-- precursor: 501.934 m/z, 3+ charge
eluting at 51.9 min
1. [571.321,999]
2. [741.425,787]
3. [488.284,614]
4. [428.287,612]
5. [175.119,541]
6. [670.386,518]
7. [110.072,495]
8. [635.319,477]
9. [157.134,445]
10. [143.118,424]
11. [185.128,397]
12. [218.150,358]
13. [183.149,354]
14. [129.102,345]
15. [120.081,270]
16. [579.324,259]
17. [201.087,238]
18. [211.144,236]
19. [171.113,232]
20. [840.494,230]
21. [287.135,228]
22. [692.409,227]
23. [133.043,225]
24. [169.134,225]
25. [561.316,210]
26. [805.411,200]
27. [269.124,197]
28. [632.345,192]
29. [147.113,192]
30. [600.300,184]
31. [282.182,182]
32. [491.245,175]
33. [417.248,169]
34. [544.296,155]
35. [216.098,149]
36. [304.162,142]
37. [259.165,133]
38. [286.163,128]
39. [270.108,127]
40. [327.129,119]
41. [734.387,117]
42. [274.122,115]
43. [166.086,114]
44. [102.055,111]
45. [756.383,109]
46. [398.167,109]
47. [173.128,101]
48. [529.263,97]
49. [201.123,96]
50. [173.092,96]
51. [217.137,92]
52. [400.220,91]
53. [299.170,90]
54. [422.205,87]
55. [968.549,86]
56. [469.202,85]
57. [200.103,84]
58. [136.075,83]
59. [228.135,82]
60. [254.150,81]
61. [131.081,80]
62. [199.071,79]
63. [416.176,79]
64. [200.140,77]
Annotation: 175.119 (y1), 304.162 (y2), 417.248 (y3), 488.284 (y4), 635.319 (y5), 734.387 (y6), 185.128 (b2), 529.263 (b6), 600.300 (b7), 287.135 (y2-NH3), 400.220 (y3-NH3), 571.321 (y5-CH4SO), 670.386 (y6-CH4SO), 741.425 (y7-CH4SO), 840.494 (y8-CH4SO), 968.549 (y10-CH4SO), 157.134 (a2), 200.103 (internal-AGA), 216.098 (internal-SAG), 228.135 (internal-GAV), 299.170 (internal-AGAV), 102.055 (imm. E)
Match: IAESAGAVAVM[Oxidation]ALER
Confidence in the match: 99%
Lower-ranked matches: none close
Calculated monoisotopic mass: 1502.7763 Da | Cleavages seen: 9 of 14 | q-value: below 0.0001 | Neutral mass: 1502.780 Da | Residues whose order the peaks leave open: I1-A2, E3-G6, V8-A9

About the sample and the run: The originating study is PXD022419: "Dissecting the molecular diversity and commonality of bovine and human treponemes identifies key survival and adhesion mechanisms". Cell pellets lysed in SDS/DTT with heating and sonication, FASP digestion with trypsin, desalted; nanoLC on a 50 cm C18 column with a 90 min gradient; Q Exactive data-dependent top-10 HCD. Sample conditions: material: cell pellet. enzyme=trypsin. The measurements were made on Q Exactive.